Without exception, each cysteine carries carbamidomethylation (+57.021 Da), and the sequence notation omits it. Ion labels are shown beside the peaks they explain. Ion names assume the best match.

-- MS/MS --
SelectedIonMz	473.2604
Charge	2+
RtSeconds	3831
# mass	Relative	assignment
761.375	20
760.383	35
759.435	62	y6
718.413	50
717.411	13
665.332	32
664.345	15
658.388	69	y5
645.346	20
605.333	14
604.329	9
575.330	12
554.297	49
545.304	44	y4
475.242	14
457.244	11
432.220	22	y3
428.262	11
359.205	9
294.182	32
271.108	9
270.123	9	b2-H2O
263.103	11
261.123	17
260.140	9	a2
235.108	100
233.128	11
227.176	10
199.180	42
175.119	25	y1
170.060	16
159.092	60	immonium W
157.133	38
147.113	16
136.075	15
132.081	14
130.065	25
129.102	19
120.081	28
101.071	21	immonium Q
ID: WTLLQER
Confidence: 99%
Theoretical neutral mass: 944.5080 Da
Precursor error: -1.8 ppm
Measured neutral mass: 944.506 Da

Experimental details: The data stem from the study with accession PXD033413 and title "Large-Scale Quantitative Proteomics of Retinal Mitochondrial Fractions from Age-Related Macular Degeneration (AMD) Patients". The sample is from Homo sapiens. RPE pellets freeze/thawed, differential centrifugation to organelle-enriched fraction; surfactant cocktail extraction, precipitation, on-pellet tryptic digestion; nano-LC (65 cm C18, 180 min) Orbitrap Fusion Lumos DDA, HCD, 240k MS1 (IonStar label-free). Sample conditions: material: retinal pigment epithelium, organelle-enriched fraction; clinical group: no AMD (Minnesota Grading System stage 1). Protein digestion was performed with trypsin. Recorded on Orbitrap Fusion Lumos.